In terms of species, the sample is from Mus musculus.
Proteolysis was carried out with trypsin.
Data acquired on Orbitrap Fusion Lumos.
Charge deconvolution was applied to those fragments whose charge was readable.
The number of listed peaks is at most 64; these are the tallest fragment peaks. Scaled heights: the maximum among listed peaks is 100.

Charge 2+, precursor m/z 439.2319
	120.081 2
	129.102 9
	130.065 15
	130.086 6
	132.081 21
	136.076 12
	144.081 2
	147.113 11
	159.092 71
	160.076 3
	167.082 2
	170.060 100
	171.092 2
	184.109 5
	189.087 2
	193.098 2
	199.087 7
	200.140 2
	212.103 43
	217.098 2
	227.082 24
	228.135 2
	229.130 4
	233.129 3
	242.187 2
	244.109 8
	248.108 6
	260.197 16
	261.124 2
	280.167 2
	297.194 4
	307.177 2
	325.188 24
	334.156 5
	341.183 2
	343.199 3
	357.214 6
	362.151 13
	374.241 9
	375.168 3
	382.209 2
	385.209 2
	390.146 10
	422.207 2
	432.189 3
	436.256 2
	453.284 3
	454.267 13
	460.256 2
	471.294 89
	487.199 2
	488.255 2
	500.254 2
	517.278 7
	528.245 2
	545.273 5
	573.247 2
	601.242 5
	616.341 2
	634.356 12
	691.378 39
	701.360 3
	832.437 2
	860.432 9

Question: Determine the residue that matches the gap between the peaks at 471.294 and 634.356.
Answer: The peaks are 163.062 apart, matching tyrosine (Y) with residue mass 163.063.

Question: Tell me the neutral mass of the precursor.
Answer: Using (m/z − 1.00728) × 2, the mass is 876.449 Da.

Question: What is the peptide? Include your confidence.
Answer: WGYPNLK (very high)

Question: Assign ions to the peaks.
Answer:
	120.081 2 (unassigned)
	129.102 9 (y1-H2O+)
	130.065 15 (unassigned)
	130.086 6 (y1-NH3+)
	132.081 21 (unassigned)
	136.076 12 (Imm-Y)
	144.081 2 (unassigned)
	147.113 11 (y1+)
	159.092 71 (Imm-W)
	160.076 3 (unassigned)
	167.082 2 (unassigned)
	170.060 100 (unassigned)
	171.092 2 (unassigned)
	184.109 5 (int(PN-CO))
	189.087 2 (unassigned)
	193.098 2 (unassigned)
	199.087 7 (unassigned)
	200.140 2 (int(NL-CO))
	212.103 43 (int(PN))
	217.098 2 (unassigned)
	227.082 24 (unassigned)
	228.135 2 (int(NL))
	229.130 4 (unassigned)
	233.129 3 (int(YP-CO))
	242.187 2 (y2-H2O+)
	244.109 8 (b2+)
	248.108 6 (unassigned)
	260.197 16 (y2+)
	261.124 2 (int(YP))
	280.167 2 (unassigned)
	297.194 4 (unassigned)
	307.177 2 (unassigned)
	325.188 24 (int(PNL))
	334.156 5 (unassigned)
	341.183 2 (unassigned)
	343.199 3 (unassigned)
	357.214 6 (y3-NH3+)
	362.151 13 (unassigned)
	374.241 9 (y3+)
	375.168 3 (int(YPN))
	382.209 2 (unassigned)
	385.209 2 (unassigned)
	390.146 10 (unassigned)
	422.207 2 (unassigned)
	432.189 3 (int(GYPN))
	436.256 2 (unassigned)
	453.284 3 (y4-H2O+)
	454.267 13 (y4-NH3+)
	460.256 2 (unassigned)
	471.294 89 (y4+)
	487.199 2 (unassigned)
	488.255 2 (int(YPNL))
	500.254 2 (unassigned)
	517.278 7 (unassigned)
	528.245 2 (unassigned)
	545.273 5 (unassigned)
	573.247 2 (unassigned)
	601.242 5 (b5-NH3+)
	616.341 2 (unassigned)
	634.356 12 (y5+)
	691.378 39 (y6+)
	701.360 3 (unassigned)
	832.437 2 (unassigned)
	860.432 9 (unassigned)

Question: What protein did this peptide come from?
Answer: Large ribosomal subunit protein uL30 (Rpl7, P14148), residues 164 to 170.

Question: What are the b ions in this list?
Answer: b2.